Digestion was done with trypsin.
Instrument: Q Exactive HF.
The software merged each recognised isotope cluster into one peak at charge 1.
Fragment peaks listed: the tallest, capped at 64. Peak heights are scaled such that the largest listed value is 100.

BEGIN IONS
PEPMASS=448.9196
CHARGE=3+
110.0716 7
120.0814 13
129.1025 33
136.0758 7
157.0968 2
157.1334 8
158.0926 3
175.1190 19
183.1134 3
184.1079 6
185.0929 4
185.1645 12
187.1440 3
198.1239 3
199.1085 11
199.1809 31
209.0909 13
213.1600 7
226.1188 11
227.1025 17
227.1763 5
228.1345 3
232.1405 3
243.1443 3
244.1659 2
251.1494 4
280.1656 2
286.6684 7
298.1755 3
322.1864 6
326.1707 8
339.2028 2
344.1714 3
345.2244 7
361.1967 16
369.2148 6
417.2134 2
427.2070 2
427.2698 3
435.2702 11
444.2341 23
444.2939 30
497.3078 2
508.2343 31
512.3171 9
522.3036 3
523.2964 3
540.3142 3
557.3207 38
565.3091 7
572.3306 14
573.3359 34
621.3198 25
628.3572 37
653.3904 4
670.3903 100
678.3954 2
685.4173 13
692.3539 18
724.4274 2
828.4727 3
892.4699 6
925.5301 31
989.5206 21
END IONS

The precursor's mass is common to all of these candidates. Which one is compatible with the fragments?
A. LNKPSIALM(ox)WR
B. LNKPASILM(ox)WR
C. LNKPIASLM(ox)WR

A fits best.

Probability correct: 99%
Assigned peaks:
158.0926 → y1-NH3+
175.1190 → y1+
228.1345 → b2+
280.1656 → internal PSI-H2O
298.1755 → internal PSI
339.2028 → b3-NH3+
344.1714 → y2-NH3+
361.1967 → y2+
369.2148 → internal PSIA
435.2702 → b4-H2O+
444.2341 → y3-CH4SO+
508.2343 → y3+
512.3171 → a5+
522.3036 → b5-H2O+
540.3142 → b5+
557.3207 → y4-CH4SO+
621.3198 → y4+
628.3572 → y5-CH4SO+
653.3904 → b6+
692.3539 → y5+
724.4274 → b7+
828.4727 → y7-CH4SO+
892.4699 → y7+
925.5301 → y8-CH4SO+
989.5206 → y8+